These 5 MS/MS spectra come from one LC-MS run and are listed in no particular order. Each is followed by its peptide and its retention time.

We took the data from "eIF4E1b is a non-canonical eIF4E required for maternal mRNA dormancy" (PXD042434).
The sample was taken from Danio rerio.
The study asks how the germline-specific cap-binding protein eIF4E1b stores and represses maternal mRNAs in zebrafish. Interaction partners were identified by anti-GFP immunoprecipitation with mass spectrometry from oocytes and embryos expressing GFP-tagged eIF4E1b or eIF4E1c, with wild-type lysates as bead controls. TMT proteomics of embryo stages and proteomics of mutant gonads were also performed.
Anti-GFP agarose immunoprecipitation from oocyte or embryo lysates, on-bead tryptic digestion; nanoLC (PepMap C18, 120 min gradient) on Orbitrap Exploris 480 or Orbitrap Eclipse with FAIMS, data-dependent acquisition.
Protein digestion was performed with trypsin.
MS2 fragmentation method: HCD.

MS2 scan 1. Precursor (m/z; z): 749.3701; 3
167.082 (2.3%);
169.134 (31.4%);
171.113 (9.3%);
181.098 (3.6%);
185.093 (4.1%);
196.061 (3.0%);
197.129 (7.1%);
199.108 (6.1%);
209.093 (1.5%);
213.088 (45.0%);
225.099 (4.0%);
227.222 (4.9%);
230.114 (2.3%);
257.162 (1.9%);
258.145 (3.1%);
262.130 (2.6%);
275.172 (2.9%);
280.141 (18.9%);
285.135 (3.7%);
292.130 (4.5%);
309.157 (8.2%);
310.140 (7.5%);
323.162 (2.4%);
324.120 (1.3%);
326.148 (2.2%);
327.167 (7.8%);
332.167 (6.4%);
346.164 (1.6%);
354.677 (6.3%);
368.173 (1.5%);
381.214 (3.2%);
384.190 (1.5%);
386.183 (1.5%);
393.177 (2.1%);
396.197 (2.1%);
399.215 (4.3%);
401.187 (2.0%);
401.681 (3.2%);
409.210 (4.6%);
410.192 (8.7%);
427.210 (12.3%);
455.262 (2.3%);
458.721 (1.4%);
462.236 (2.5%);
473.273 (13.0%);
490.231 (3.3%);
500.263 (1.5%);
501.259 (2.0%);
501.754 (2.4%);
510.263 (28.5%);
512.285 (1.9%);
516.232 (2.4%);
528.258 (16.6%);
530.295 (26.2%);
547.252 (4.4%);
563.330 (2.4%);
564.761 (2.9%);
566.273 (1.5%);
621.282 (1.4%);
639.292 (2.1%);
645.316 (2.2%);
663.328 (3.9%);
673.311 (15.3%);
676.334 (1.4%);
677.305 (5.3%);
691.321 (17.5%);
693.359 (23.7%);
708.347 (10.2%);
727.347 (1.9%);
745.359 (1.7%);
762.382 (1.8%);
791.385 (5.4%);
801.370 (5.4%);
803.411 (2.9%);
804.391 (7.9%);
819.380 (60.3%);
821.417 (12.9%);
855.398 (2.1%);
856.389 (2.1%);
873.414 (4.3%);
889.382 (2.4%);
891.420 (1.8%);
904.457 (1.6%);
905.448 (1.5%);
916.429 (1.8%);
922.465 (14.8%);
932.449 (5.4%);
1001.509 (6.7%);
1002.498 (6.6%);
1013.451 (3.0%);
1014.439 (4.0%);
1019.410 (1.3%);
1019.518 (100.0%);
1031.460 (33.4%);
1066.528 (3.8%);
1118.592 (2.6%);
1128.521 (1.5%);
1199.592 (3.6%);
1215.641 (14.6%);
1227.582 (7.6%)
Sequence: AAHFTYQPDPVPTQYGPTQK
Match confidence: near certain, 99%
Fragment matches: internal-PV-CO at 169.134; internal-PT-CO at 171.113; internal-PT-H2O at 181.098; internal-PD-CO at 185.093; internal-PV at 197.129; internal-PT at 199.108; internal-PD at 213.088; internal-TQ at 230.114; y2-H2O at 257.162; y2-NH3 at 258.145; b3-H2O at 262.130; y2 at 275.172; b3 at 280.141; internal-HF at 285.135; internal-YQ at 292.130; internal-PTQ-H2O at 309.157; internal-PDP at 310.140; internal-PTQ at 327.167; b6++ at 346.164; internal-HFT-H2O at 368.173; internal-GPTQ at 384.190; internal-HFT at 386.183; internal-TYQ at 393.177; a4 at 399.215; b7-H2O++ at 401.187; b7-NH3++ at 401.681; internal-PDPV at 409.210; b7++ at 410.192; b4 at 427.210; y4-H2O at 455.262; b8++ at 458.721; y4 at 473.273; internal-TYQP at 490.231; a5 at 500.263; y9-H2O++ at 501.259; y9-NH3++ at 501.754; y9++ at 510.263; y5-H2O at 512.285; b9++ at 516.232; b5 at 528.258; y5 at 530.295; internal-PTQYG at 547.252; b10++ at 564.761; a6 at 663.328; b6-H2O at 673.311; y6-NH3 at 676.334; b6 at 691.321; y6 at 693.359; a7 at 791.385; b7-H2O at 801.370; y7-H2O at 803.411; y7-NH3 at 804.391; b7 at 819.380; y7 at 821.417; y8-H2O at 904.457; b8 at 916.429; y8 at 922.465; y9-H2O at 1001.509; y9-NH3 at 1002.498; b9-H2O at 1013.451; b9-NH3 at 1014.439; y9 at 1019.518; b9 at 1031.460; y10 at 1118.592; b10 at 1128.521; a11 at 1199.592; y11 at 1215.641; b11 at 1227.582
RT (min): 60.4

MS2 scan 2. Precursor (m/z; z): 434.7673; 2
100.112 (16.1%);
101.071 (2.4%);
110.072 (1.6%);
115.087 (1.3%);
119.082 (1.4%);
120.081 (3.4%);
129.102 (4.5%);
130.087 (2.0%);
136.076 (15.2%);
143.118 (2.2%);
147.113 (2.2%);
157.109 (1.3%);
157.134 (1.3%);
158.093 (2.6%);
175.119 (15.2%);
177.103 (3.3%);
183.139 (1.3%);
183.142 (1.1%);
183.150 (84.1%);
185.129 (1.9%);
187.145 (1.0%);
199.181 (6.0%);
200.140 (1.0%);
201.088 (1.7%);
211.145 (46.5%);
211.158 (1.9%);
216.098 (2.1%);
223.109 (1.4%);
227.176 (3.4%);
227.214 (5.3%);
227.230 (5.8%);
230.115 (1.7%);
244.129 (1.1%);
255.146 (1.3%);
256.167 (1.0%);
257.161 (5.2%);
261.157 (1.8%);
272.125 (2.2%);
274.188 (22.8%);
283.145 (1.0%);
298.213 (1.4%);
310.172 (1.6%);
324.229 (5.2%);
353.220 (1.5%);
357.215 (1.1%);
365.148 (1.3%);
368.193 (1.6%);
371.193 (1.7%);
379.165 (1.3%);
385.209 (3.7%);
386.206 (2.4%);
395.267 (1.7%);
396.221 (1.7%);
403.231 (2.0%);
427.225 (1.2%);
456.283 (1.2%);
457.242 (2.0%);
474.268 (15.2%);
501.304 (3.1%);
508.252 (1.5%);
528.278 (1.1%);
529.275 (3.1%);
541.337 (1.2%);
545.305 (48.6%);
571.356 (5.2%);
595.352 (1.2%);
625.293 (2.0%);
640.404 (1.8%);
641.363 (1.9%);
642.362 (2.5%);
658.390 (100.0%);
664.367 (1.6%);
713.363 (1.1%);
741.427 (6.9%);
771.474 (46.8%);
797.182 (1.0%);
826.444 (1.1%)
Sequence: PLLAAEVR
Match confidence: near certain, 99%
Fragment matches: y1-H2O at 157.109; internal-LA-CO at 157.134; y1-NH3 at 158.093; y1 at 175.119; a2 at 183.150; internal-LA at 185.129; internal-LL-CO at 199.181; internal-AE at 201.088; b2 at 211.145; internal-LL at 227.176; internal-LAA at 256.167; y2-NH3 at 257.161; internal-AAE at 272.125; y2 at 274.188; internal-LLA at 298.213; b3 at 324.229; internal-AAEV at 371.193; internal-LAAE at 385.209; y3-NH3 at 386.206; b4 at 395.267; y3 at 403.231; y4-NH3 at 457.242; y4 at 474.268; y5-NH3 at 528.278; y5 at 545.305; b6 at 595.352; y6-NH3 at 641.363; y6 at 658.390; y7 at 771.474
RT (min): 50.4

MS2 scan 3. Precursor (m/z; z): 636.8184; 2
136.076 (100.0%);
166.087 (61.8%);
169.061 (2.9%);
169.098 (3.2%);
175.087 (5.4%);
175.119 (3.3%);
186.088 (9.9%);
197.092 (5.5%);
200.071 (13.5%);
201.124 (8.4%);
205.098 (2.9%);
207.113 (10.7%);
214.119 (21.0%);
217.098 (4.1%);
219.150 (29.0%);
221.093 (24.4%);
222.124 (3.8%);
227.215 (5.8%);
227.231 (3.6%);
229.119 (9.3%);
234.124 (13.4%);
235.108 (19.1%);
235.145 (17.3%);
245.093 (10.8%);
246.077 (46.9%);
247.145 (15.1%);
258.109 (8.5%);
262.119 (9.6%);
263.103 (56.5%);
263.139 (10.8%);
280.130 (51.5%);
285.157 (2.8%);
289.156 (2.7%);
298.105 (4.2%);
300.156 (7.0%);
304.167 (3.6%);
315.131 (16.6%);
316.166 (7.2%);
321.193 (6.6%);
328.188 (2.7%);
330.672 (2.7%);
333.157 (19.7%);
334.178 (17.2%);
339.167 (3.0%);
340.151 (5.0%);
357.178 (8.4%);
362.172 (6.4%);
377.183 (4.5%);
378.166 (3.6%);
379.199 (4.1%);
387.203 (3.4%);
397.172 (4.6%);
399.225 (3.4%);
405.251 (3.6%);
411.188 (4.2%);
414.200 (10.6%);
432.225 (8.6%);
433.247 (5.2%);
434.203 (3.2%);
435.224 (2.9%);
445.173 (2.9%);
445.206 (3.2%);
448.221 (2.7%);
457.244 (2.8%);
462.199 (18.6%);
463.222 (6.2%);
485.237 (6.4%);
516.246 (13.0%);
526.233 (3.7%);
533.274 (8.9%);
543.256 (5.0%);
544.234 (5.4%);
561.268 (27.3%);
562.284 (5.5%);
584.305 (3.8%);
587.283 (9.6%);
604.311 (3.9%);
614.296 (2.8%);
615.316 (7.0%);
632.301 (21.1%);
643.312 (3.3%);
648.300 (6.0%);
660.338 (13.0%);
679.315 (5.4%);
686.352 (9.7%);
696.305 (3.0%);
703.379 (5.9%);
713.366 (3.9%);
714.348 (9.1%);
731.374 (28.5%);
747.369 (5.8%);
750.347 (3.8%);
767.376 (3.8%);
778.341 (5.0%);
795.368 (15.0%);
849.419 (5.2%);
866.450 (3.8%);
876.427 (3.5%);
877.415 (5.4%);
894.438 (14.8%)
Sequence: VFGQEVAYVNF
Match confidence: near certain, 99%
Fragment matches: imm(Y) at 136.076; y1 at 166.087; internal-GQ at 186.088; internal-EV-CO at 201.124; internal-FG at 205.098; internal-AY-CO at 207.113; internal-VN at 214.119; a2 at 219.150; internal-EV at 229.119; internal-AY at 235.108; internal-YV-CO at 235.145; b2 at 247.145; internal-QE at 258.109; y2-H2O at 262.119; y2-NH3 at 263.103; internal-YV at 263.139; y2 at 280.130; internal-EVA at 300.156; b3 at 304.167; internal-GQE at 315.131; internal-FGQ at 333.157; internal-VAY at 334.178; internal-QEV-H2O at 339.167; internal-QEV at 357.178; y3-NH3 at 362.172; internal-YVN at 377.183; y3 at 379.199; internal-GQEV at 414.200; b4 at 432.225; internal-VAYV at 433.247; internal-AYVN at 448.221; internal-FGQE at 462.199; internal-EVAY at 463.222; a5 at 533.274; b5-H2O at 543.256; b5 at 561.268; b6-NH3 at 643.312; b6 at 660.338; a7 at 703.379; b7-H2O at 713.366; b7-NH3 at 714.348; b7 at 731.374; b8-H2O at 876.427; b8-NH3 at 877.415; b8 at 894.438
RT (min): 109.1

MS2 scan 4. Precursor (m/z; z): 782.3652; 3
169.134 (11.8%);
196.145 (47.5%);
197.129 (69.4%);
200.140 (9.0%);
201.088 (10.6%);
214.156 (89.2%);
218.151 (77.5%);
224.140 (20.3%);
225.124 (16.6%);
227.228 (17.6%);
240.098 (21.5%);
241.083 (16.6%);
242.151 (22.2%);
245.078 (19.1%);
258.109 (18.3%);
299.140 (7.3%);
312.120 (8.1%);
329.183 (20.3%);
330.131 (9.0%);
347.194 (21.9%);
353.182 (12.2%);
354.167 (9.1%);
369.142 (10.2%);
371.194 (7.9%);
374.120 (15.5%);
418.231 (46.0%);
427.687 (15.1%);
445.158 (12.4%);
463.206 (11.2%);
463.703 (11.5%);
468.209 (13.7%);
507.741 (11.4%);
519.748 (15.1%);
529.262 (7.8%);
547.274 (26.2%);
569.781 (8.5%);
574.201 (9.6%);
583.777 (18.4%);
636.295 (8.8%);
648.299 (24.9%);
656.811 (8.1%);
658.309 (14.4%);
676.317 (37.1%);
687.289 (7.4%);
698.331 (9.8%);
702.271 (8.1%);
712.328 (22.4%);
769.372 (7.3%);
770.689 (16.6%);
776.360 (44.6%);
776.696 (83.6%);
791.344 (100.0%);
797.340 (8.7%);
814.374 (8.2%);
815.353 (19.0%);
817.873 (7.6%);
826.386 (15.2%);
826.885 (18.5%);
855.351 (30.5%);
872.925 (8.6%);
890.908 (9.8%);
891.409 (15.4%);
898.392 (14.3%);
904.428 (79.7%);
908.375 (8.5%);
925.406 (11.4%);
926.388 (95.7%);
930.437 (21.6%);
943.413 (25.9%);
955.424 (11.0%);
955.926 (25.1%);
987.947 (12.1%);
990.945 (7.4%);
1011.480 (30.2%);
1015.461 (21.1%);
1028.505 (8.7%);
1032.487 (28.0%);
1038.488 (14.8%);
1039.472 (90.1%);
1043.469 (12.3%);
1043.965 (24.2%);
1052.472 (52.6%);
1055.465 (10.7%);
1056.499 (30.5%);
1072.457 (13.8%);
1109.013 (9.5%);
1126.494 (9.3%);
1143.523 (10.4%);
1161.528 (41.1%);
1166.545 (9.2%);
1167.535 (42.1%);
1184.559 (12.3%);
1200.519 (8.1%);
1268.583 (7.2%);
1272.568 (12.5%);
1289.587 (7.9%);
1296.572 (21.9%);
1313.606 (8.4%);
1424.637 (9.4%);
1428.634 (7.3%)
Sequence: QIEDDRN(deam)ALQEQLDEEAEAK
Match confidence: near certain, 98%
Fragment matches: y2-H2O at 200.140; internal-EA at 201.088; a2 at 214.156; y2 at 218.151; b2-H2O at 224.140; b2-NH3 at 225.124; internal-QE-H2O at 240.098; b2 at 242.151; internal-ED at 245.078; internal-QE at 258.109; internal-EEA-H2O at 312.120; y3-H2O at 329.183; internal-EEA at 330.131; y3 at 347.194; b3-H2O at 353.182; b3-NH3 at 354.167; b3 at 371.194; internal-DEE at 374.120; y4 at 418.231; b7-H2O++ at 427.687; internal-DEEA at 445.158; b8-H2O++ at 463.206; b8-NH3++ at 463.703; b4-H2O at 468.209; y9-H2O++ at 507.741; b9-H2O++ at 519.748; y5-H2O at 529.262; y5 at 547.274; b10-H2O++ at 583.777; y11-H2O++ at 636.295; b11-H2O++ at 648.299; y6-H2O at 658.309; y6 at 676.317; b12-H2O++ at 712.328; prec-H2O+++ at 776.360; prec-NH3+++ at 776.696; y7 at 791.344; b14-H2O++ at 826.386; b14-H2O++ M+1 at 826.885; b7-NH3 at 855.351; y15++ at 872.925; b15-H2O++ at 890.908; b15-H2O++ M+1 at 891.409; y8 at 904.428; b8-H2O at 925.406; b8-NH3 at 926.388; y16++ at 930.437; b8 at 943.413; b16-H2O++ at 955.424; b16-NH3++ at 955.926; y17++ at 987.947; b17-H2O++ at 990.945; y9-NH3 at 1015.461; a9 at 1028.505; y9 at 1032.487; b9-H2O at 1038.488; b9-NH3 at 1039.472; y18-H2O++ at 1043.469; y18-NH3++ at 1043.965; y18++ at 1052.472; b18-H2O++ at 1055.465; b9 at 1056.499; y19++ at 1109.013; y10-H2O at 1143.523; y10 at 1161.528; b10-H2O at 1166.545; b10-NH3 at 1167.535; b10 at 1184.559; y11-NH3 at 1272.568; y11 at 1289.587; b11-NH3 at 1296.572; b11 at 1313.606; b12-NH3 at 1424.637
RT (min): 71.7

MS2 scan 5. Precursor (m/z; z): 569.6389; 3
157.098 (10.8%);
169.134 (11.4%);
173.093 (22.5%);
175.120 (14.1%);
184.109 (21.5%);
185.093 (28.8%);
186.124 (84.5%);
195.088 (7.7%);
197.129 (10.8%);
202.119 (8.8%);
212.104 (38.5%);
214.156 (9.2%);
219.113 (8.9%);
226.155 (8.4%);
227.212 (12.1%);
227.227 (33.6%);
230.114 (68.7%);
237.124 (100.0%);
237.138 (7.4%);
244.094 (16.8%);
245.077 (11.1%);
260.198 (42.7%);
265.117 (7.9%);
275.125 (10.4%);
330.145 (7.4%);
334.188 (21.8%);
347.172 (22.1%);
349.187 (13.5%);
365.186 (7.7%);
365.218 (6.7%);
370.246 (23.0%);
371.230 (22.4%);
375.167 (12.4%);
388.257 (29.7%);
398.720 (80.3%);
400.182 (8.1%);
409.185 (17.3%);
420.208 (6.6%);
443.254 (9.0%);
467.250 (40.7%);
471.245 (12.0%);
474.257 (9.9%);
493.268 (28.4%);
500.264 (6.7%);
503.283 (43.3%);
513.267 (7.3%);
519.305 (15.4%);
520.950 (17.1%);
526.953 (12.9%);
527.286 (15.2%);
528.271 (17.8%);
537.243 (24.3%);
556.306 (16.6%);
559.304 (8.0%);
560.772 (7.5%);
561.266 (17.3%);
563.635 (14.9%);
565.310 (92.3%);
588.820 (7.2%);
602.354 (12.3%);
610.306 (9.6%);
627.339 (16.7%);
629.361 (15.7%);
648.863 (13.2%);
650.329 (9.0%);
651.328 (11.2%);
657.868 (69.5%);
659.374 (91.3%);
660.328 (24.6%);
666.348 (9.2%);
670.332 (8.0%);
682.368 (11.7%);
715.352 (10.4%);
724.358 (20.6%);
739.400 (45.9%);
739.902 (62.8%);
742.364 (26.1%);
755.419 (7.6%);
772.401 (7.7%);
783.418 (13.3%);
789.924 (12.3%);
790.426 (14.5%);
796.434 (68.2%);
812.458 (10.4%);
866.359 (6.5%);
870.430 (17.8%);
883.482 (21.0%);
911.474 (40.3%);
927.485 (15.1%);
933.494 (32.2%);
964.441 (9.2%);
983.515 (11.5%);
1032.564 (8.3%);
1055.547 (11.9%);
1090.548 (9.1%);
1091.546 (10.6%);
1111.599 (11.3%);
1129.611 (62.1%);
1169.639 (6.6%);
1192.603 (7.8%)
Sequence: GATYGKPVHHGVN(deam)QIK
Match confidence: near certain, 99%
Fragment matches: internal-GV at 157.098; internal-PV-CO at 169.134; internal-AT at 173.093; internal-GK at 186.124; internal-HG at 195.088; internal-PV at 197.129; a3 at 202.119; b3-H2O at 212.104; internal-KP at 226.155; b3 at 230.114; internal-TY-CO at 237.124; internal-N(deam)Q at 244.094; y2 at 260.198; internal-TY at 265.117; internal-HH at 275.125; internal-PVH at 334.188; internal-YGK at 349.187; y3-H2O at 370.246; y3-NH3 at 371.230; b4-H2O at 375.167; y3 at 388.257; y7++ at 398.720; internal-GVN(deam)Q at 400.182; internal-HGVN(deam) at 409.185; y8++ at 467.250; internal-PVHH at 471.245; y13+++ at 493.268; y4 at 503.283; y14+++ at 526.953; y14+++ M+1 at 527.286; internal-PVHHG at 528.271; b6-NH3 at 561.266; prec-H2O+++ at 563.635; y10++ at 565.310; y5 at 602.354; internal-PVHHGV at 627.339; y11++ at 629.361; b13-H2O++ at 651.328; y12++ at 657.868; y6 at 659.374; b13++ at 660.328; b14-H2O++ at 715.352; b14++ at 724.358; y13++ at 739.400; y13++ M+1 at 739.902; y14++ at 789.924; y14++ M+1 at 790.426; y7 at 796.434; a9 at 883.482; b9 at 911.474; y8 at 933.494; y9 at 1032.564; y10 at 1129.611
RT (min): 17.5